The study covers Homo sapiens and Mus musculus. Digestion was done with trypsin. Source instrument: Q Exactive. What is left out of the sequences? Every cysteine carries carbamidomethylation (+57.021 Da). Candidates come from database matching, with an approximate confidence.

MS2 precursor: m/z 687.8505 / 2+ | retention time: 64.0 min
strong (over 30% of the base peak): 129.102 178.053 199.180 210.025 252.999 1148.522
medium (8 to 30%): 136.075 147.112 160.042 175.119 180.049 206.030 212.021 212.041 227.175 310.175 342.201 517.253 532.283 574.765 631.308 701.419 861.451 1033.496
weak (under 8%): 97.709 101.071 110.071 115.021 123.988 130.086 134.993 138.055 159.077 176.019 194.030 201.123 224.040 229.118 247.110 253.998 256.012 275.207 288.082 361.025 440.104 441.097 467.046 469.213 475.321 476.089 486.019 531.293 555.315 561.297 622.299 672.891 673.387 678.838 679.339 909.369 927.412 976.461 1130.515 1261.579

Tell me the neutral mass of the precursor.
1373.686 Da, calculated as (m/z − 1.00728) × 2.

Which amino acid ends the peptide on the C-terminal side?
Lysine, K.

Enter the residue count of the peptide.
The peptide is 12 residues long.

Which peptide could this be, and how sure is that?
LLN(+0.98)GDCPESLKK
Probability correct: 0.99

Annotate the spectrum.
199.180: a2
1148.522: y10
129.102: y1-H2O
227.175: b2
1033.496: y9
701.419: y6
574.765: y10^2+
861.451: y7
147.112: y1
631.308: y11^2+
517.253: y9^2+
342.201: b3
275.207: y2
475.321: y4
679.339: parent-NH3^2+
130.086: y1-NH3
678.838: parent-H2O^2+
555.315: internal PESLK
288.082: internal N(+0.98)GD
1130.515: y10-H2O
622.299: y11-H2O^2+